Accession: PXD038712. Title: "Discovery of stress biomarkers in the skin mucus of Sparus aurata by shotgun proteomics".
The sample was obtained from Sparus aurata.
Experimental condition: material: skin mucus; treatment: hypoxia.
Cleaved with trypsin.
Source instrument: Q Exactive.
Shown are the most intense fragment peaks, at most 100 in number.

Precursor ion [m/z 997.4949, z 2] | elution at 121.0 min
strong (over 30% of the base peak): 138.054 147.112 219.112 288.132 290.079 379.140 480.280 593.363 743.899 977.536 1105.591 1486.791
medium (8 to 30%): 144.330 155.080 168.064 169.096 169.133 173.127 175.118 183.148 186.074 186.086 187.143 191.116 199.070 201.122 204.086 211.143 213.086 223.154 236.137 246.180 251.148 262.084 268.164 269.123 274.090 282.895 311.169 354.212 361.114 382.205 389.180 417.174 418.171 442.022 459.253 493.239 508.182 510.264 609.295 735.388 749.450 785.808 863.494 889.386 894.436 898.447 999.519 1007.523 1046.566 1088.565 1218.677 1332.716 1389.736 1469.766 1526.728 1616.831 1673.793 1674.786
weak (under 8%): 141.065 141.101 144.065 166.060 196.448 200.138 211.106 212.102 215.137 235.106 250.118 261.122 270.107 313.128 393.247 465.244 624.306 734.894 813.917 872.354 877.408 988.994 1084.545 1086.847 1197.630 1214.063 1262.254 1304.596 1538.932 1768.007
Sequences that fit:
- AFC[Carbamidomethyl]EPGNIQNNGVLSFVK (0.99)
Formula: C88H136N24O27S; Explained intensity: 54%; Bonds covered: 15 of 17; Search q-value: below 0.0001; From protein: Tyrosine--tRNA ligase (YARS1, A0A671U9R7); Residues: 280-297; Order not shown by the fragments: A1-F2, G12-V13
Fragment matches: 147.112 [y1], 155.080 [int PG], 173.127 [int LS-CO], 191.116 [a2], 201.122 [int LS], 219.112 [b2], 235.106 [int SF], 246.180 [y2], 262.084 [int C[Carbamidomethyl]E-CO], 269.123 [int PGN], 290.079 [int C[Carbamidomethyl]E], 379.140 [b3], 382.205 [int PGNI], 393.247 [y3], 480.280 [y4], 508.182 [b4], 510.264 [int PGNIQ], 593.363 [y5], 624.306 [int PGNIQN], 734.894 [y14-H2O 2+], 735.388 [y14-NH3 2+], 743.899 [y14 2+], 749.450 [y7], 863.494 [y8], 872.354 [b8-NH3], 889.386 [b8], 977.536 [y9], 1088.565 [y10-NH3], 1105.591 [y10], 1218.677 [y11], 1332.716 [y12], 1389.736 [y13], 1469.766 [y14-NH3], 1486.791 [y14]